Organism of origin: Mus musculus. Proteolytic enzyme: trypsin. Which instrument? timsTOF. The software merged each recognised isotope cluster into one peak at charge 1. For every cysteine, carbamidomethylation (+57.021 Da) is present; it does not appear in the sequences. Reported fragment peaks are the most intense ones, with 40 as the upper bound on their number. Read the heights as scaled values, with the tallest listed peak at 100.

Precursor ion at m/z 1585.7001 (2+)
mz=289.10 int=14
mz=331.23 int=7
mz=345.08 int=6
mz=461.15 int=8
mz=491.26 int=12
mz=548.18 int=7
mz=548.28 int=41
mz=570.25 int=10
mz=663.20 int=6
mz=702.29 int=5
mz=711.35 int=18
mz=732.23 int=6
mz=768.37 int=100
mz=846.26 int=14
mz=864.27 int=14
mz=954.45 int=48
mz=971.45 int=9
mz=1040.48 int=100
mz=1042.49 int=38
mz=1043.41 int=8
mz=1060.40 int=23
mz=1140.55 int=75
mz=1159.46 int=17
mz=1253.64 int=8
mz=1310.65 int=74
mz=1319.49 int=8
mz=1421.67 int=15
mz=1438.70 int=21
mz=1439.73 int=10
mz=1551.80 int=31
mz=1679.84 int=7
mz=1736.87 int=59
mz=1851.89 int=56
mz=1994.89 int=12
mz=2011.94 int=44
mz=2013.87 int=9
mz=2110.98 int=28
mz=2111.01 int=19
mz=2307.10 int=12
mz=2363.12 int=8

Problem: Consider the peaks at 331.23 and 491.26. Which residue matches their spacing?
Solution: With a residue mass of 160.03, cysteine (C) with carbamidomethylation matches the gap of 160.03.

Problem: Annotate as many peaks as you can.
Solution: 331.23: y3 | 491.26: y4 | 548.28: y5 | 711.35: y6 | 768.37: y7 | 954.45: y8 | 1140.55: y10 | 1253.64: y11 | 1310.65: y12 | 1438.70: y13 | 1551.80: y14 | 1679.84: y15 | 1736.87: y16 | 1851.89: y17 | 2011.94: y18 | 2111.01: y19 | 2307.10: y21 | 548.18: b5 | 663.20: b6 | 864.27: b9 | 1060.40: b11 | 1159.46: b12 | 1319.49: b13 | 1421.67: y13-NH3 | 1994.89: y18-NH3 | 345.08: b3-H2O | 732.23: b7-H2O | 846.26: b9-H2O | 289.10: int(CQ) | 461.15: int(CQGD)

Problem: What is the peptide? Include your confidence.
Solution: DSCQGDSGGPVVCN[Deamidated]GQLQGIVSWGYGCALK
Est. probability: 0.98

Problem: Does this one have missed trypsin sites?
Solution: There are none.

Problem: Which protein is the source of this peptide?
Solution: Trypsin-4 (Try4, Q9R0T7), residues 194 to 223 (shared; other genes: 1).